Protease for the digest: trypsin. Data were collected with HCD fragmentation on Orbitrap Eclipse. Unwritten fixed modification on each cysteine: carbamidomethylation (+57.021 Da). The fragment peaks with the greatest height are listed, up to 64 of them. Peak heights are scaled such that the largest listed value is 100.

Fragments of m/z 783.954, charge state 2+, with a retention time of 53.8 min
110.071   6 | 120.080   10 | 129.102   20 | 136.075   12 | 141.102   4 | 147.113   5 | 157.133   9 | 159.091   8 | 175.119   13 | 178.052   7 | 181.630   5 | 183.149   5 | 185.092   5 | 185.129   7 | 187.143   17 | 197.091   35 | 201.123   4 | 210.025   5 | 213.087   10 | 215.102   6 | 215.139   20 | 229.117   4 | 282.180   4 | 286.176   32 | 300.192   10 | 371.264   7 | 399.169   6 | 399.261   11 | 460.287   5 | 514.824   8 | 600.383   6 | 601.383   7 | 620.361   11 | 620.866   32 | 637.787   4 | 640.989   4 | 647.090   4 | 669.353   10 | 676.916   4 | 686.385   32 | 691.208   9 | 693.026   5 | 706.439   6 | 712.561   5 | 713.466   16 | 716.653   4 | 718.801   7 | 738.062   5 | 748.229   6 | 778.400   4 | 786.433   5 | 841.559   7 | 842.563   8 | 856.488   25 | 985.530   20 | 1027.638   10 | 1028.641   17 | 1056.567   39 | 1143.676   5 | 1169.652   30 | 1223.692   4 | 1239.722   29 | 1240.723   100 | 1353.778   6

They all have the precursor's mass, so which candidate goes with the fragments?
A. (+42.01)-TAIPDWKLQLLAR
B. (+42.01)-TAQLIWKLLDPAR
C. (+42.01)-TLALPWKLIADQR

Option: A; peptide: (+42.01)-TAIPDWKLQLLAR. Series b and y, matched ions: 8 for A, 3 for B and 3 for C.

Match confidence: 99%
Fragment ions: 159.091 [imm W]; 175.119 [y1]; 197.091 [b2-18]; 215.102 [b2]; 300.192 [a3]; 600.383 [y5]; 620.361 [y10^2]; 713.466 [y6]; 841.559 [y7]; 1027.638 [y8]; 1239.722 [y10]
Likely co-fragmented peptide: TIAIIAEGIPEALTR (2+, m/z 784.46): 215.139 [b2]; 286.176 [b3]; 399.261 [b4]; 460.287 [y4]; 686.385 [y6]; 856.488 [y8]; 985.530 [y9]; 1056.567 [y10]; 1169.652 [y11]; 1353.778 [y13]